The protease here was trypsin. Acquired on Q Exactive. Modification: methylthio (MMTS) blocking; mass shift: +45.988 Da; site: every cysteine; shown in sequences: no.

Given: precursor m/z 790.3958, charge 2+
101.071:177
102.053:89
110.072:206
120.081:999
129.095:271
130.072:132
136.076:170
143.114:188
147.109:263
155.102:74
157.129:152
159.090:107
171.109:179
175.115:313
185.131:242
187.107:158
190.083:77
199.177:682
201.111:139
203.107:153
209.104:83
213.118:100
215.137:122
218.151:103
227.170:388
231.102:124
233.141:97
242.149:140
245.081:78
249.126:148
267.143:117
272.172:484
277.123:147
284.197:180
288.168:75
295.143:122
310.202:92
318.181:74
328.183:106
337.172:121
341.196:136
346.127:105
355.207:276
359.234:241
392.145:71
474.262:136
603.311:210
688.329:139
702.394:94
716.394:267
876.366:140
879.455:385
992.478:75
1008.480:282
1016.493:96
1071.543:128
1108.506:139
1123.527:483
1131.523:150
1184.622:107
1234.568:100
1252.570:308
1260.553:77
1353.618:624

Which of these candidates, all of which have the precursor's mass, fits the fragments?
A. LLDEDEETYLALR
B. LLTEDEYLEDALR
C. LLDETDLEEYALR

Chosen: B (LLTEDEYLEDALR).

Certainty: 0.99
Peaks accounted for: 1353.618 (y11) | 1123.527 (y9) | 879.455 (y7) | 1252.570 (y10) | 716.394 (y6) | 603.311 (y5) | 136.076 (immonium Y) | 474.262 (y4) | 346.127 (TED internal) | 1234.568 (y10-H2O)